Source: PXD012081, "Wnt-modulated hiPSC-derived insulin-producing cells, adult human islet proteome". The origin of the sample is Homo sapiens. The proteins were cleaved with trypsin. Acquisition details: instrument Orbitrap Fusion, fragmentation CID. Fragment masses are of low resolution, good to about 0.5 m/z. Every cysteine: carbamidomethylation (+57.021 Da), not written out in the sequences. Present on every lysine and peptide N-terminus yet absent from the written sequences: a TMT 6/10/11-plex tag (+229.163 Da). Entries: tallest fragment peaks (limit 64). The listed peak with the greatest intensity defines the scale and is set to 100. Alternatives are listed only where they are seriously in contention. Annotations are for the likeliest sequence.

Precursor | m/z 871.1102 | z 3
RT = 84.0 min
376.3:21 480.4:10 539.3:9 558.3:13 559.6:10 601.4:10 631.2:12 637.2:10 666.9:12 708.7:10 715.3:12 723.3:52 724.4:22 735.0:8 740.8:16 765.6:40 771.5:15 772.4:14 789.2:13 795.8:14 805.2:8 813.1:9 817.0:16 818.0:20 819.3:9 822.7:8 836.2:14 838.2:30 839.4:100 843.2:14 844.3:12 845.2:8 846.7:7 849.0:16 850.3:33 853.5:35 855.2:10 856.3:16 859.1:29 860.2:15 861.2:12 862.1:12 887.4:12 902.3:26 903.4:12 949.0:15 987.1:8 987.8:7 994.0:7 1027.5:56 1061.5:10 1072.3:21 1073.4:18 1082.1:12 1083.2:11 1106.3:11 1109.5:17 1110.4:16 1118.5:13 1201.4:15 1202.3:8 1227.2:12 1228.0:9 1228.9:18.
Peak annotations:
m/z 723.3: y(4)
m/z 838.2: y(5) +D
m/z 855.2: y(13)(2+)
m/z 631.2: b(4)
m/z 789.2: b(6) +SA
m/z 902.3: b(7) +L
m/z 1072.3: b(9) +GL
m/z 1201.4: b(10) +E
m/z 601.4: b(10)(2+)
m/z 765.6: b(13)(2+) +AQE
m/z 822.7: b(14)(2+) +D
m/z 887.4: b(15)(2+) +E
m/z 1118.5: b(19)(2+)
m/z 1109.5: b(19)-18(2+)
m/z 724.4: y(4) iso1
m/z 903.4: b(7) iso1
m/z 1073.4: b(9) iso1
m/z 1202.3: b(10) iso1
Putative peptide: SSQVSALGLEAQEDEDPSYK
Match confidence: very high, 99%
Also possible: none found
Chemical formula: C106[13C]8H181N25[15N]2O42
Calculated mass: 2610.3067 Da
Backbone bonds with an ion: 10 of 19
Stretches of unproven order: S1-V4, S5-A6, G8-L9, A11-E13, P17-Y19